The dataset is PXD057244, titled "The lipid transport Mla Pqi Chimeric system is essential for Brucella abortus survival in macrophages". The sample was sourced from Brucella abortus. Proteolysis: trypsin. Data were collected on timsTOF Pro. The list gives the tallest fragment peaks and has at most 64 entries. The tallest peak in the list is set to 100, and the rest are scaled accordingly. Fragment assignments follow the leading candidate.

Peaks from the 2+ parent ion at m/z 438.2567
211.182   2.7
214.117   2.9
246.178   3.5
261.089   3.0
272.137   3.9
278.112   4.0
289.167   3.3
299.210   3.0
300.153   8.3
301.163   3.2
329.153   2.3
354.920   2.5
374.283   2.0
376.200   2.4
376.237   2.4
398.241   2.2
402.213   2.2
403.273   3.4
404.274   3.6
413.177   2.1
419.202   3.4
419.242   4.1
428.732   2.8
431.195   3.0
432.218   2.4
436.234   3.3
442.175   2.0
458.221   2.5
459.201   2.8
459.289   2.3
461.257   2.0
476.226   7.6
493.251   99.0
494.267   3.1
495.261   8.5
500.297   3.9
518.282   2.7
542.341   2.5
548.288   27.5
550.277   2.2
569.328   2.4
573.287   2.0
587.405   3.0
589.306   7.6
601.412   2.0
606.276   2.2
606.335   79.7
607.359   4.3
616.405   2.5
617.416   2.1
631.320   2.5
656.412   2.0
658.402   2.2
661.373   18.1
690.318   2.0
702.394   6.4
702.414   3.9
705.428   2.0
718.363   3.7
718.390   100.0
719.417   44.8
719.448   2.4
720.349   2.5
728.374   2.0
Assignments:
y3 436.23
y4 493.25
y5 606.34
y6 719.42
y2-17 272.14
y3-17 419.20
y4-17 476.23
y5-17 589.31
y6-17 702.39
Sequences that fit:
1) GVLLGFNR: 0.99
Mods: none
Calculated monoisotopic mass: 874.5025 Da
Precursor error: -4.2 ppm
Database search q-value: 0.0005
Source protein: RNA methyltransferase hypothetical, TrmA family (BruAb1_0460, Q57ES9)
Residues the ladder does not order: G1-V2, F6-R8
Probably co-isolated: GVGLEMLR, 2+, precursor 437.74. Ions: b3 214.12, y3 419.24, y4 548.29, y5 661.37, y6 718.39